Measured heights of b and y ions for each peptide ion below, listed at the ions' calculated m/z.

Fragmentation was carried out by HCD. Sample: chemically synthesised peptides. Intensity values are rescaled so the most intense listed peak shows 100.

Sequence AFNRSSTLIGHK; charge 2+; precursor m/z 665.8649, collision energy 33
147.113 19 y1
219.113 3 b2
284.172 31 y2
341.193 41 y3
454.277 13 y4
489.257 7 b4
556.812 3 y10++
567.361 3 y5
592.812 20 b11++
663.321 3 b6
764.369 10 b7
842.473 8 y8
877.453 36 b8
990.537 51 b9
1047.558 100 b10
1112.617 2 y10
1184.617 17 b11

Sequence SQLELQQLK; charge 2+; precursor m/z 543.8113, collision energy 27
147.113 7 y1
216.098 100 b2
260.197 5 y2
315.203 1 y5++
329.182 15 b3
379.724 1 y6++
388.255 7 y3
436.266 3 y7++
458.225 5 b4
500.295 2 y8++
516.314 10 y4
571.309 2 b5
629.398 18 y5
699.367 1 b6
758.441 28 y6
827.426 1 b7
871.525 52 y7
940.510 1 b8
999.583 1 y8

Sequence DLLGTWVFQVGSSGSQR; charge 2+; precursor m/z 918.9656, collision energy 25
175.119 5 y1
229.118 18 b2
303.178 3 y2
342.202 11 b3
390.210 5 y3
399.224 8 b4
447.231 13 y4
500.271 18 b5
534.263 14 y5
621.295 17 y6
669.333 10 y12++
678.317 94 y7
686.351 19 b6
719.857 4 y13++
748.368 8 y14++
777.385 42 y8
785.419 24 b7
804.910 18 y15++
861.452 2 y16++
905.444 42 y9
932.488 10 b8
1052.512 100 y10
1060.546 9 b9
1151.580 50 y11
1159.615 14 b10
1216.636 4 b11
1337.660 20 y12
1438.707 3 y13
1495.729 5 y14